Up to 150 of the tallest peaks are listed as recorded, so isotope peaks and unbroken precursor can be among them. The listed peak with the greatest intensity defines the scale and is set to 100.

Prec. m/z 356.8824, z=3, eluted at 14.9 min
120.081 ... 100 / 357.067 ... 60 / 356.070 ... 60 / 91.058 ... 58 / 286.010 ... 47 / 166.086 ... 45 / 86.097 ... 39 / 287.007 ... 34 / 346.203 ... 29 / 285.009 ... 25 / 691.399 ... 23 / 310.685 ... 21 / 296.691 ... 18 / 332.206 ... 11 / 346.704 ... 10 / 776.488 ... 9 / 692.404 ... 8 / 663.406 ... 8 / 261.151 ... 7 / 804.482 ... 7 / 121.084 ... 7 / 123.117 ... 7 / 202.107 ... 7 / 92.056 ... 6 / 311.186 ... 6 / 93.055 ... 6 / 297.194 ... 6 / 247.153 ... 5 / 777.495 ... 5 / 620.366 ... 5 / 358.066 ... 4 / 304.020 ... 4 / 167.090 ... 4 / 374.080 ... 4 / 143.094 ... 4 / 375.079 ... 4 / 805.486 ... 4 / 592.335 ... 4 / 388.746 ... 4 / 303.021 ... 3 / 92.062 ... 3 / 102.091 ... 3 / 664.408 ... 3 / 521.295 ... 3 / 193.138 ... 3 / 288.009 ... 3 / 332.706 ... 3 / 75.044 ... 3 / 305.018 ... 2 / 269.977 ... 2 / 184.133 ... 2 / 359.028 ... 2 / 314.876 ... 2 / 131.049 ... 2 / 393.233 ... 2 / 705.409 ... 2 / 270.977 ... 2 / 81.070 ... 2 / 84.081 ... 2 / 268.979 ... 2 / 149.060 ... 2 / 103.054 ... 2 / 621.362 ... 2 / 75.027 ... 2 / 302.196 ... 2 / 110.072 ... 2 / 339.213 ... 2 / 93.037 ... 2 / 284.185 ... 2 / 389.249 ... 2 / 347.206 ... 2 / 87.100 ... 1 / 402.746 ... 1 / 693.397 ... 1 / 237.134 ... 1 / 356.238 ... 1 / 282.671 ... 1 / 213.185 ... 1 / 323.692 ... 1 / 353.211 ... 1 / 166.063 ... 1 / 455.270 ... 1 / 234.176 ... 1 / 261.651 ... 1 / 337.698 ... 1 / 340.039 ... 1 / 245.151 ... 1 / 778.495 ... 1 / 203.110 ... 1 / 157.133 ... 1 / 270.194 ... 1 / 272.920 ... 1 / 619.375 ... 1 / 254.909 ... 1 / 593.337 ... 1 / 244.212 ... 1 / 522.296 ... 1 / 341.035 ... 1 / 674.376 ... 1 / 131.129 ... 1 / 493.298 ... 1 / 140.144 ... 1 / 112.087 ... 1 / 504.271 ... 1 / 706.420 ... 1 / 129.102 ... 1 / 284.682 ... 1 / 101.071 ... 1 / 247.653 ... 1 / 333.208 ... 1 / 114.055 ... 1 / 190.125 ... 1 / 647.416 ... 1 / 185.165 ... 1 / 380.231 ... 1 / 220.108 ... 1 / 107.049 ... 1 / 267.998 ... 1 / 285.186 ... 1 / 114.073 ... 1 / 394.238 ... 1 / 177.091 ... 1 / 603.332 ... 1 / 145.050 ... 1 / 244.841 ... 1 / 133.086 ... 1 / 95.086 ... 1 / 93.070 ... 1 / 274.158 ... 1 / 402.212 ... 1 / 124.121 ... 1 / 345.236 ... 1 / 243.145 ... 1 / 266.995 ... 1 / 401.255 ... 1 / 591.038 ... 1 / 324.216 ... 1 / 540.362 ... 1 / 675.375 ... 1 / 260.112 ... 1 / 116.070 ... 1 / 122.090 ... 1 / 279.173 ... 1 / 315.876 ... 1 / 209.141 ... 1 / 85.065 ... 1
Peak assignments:
166.086  y1+
237.134  b2+
393.233  b3+
521.295  b4+
261.151  b4++
620.366  b5+
310.685  b5++
691.399  b6+
346.203  b6++
804.482  b7+
402.746  b7++
504.271  b4-NH3+
603.332  b5-NH3+
674.376  b6-NH3+
209.141  a2+
493.298  a4+
663.406  a6+
776.488  a7+
455.270  internal RQVA
86.097  immonium L/I
101.071  immonium Q
110.072  immonium H
112.087  immonium R-NH3
120.081  immonium F
87.100  immonium L/I iso1
121.084  immonium F iso1
122.090  immonium F iso2
167.090  y1+ iso1
261.651  b4++ iso1
311.186  b5++ iso1
346.704  b6++ iso1
347.206  b6++ iso2
394.238  b3+ iso1
522.296  b4+ iso1
664.408  a6+ iso1
675.375  b6-NH3+ iso1
692.404  b6+ iso1
777.495  a7+ iso1
778.495  a7+ iso2
805.486  b7+ iso1
Peptide matches:
1) VHRQVAIVF - confident, 99%
Modified residues: none
Chemical formula: C50H81N15O11
Theoretical neutral mass: 1067.6240 Da
Intensity explained: 43%
Bond coverage: 7 of 8
Stretches of unproven order: V1-H2

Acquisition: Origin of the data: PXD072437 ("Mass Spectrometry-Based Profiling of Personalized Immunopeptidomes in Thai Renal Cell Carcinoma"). Taxonomy: Homo sapiens. Experimental condition: material: kidney tumour tissue; clinical group: renal cell carcinoma; extract: HLA class I immunopeptides (W6/32 immunoprecipitation); fraction: 4. No protease digestion was performed before the peptides were measured. Spectra from Q Exactive HF.